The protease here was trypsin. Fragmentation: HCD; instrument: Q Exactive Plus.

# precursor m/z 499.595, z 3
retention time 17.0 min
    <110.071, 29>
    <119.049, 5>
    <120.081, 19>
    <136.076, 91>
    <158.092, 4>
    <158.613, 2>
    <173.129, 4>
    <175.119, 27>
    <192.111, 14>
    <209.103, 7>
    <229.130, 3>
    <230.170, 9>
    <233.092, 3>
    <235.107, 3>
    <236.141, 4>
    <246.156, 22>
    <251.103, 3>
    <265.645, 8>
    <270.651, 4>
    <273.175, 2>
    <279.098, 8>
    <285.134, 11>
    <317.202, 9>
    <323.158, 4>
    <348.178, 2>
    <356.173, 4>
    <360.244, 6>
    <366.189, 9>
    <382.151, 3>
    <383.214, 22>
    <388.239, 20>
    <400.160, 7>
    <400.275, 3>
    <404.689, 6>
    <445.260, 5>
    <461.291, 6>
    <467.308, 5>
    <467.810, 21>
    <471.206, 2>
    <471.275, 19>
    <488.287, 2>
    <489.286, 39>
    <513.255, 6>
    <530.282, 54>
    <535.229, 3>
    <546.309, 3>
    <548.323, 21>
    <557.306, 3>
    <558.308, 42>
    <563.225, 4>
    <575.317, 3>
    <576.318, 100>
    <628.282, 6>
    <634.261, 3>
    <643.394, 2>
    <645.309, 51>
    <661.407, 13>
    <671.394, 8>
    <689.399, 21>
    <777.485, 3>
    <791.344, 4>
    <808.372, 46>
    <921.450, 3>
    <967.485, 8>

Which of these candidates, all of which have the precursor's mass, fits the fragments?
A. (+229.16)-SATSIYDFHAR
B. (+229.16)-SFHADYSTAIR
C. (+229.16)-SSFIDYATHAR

(+229.16)-SATSIYDFHAR, labeled A.

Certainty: 99%
Interpreted peaks: 175.119 [y1]; 246.156 [y2]; 383.214 [y3]; 192.111 [y3^2+]; 530.282 [y4]; 265.645 [y4^2+]; 645.309 [y5]; 323.158 [y5^2+]; 808.372 [y6]; 404.689 [y6^2+]; 921.450 [y7]; 317.202 [b1]; 388.239 [b2]; 489.286 [b3]; 576.318 [b4]; 689.399 [b5]; 967.485 [b7]; 158.092 [y1-NH3]; 229.130 [y2-NH3]; 366.189 [y3-NH3]; 513.255 [y4-NH3]; 628.282 [y5-NH3]; 791.344 [y6-NH3]; 471.275 [b3-H2O]; 558.308 [b4-H2O]; 671.394 [b5-H2O]; 360.244 [a2]; 461.291 [a3]; 548.323 [a4]; 661.407 [a5]; 209.103 [internal HA]; 251.103 [internal YD-CO]; 279.098 [internal YD]; 285.134 [internal FH]; 356.173 [internal FHA]; 400.160 [internal DFH]; 563.225 [internal YDFH]; 110.071 [immonium H]; 120.081 [immonium F]; 136.076 [immonium Y]; 230.170 [tag ion]